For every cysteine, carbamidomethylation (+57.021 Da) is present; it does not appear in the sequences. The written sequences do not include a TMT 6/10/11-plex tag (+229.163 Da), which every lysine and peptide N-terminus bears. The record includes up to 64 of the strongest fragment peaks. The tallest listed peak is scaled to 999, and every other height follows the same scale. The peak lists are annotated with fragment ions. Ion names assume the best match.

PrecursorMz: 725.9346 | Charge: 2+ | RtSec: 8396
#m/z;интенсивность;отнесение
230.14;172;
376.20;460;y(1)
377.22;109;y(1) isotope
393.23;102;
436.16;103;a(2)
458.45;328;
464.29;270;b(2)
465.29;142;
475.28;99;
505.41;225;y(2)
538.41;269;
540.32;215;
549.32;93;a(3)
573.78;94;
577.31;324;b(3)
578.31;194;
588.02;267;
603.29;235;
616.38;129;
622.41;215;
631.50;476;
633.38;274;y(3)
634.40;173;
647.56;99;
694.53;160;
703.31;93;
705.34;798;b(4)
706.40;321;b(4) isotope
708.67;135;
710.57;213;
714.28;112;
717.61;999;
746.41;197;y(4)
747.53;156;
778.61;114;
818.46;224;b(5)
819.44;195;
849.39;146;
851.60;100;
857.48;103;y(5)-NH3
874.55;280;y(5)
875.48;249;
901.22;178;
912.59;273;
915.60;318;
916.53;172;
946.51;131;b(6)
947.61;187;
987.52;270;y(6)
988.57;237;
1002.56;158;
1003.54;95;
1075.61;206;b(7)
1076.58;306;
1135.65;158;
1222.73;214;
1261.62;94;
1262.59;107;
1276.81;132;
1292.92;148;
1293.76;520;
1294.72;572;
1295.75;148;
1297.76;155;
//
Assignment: SFIQLQEK
Match confidence: high
Formula: C61[13C]8H113N13[15N]2O18
Precursor error: -3.5 ppm
Backbone bonds with an ion: 6 of 7
Protein match: Cytochrome P450 2B3 (Cyp2b3, P13107)
Residues: 54-61
Protein's organism: Rattus norvegicus
Measured neutral mass: 1449.855 Da
Stretches of unproven order: S1-F2

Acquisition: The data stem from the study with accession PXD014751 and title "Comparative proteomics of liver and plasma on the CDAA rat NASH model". organism=Rattus norvegicus. Enzyme: trypsin. Measured on Orbitrap Fusion Lumos (CID). The fragment scans are low resolution (about ±0.5 m/z).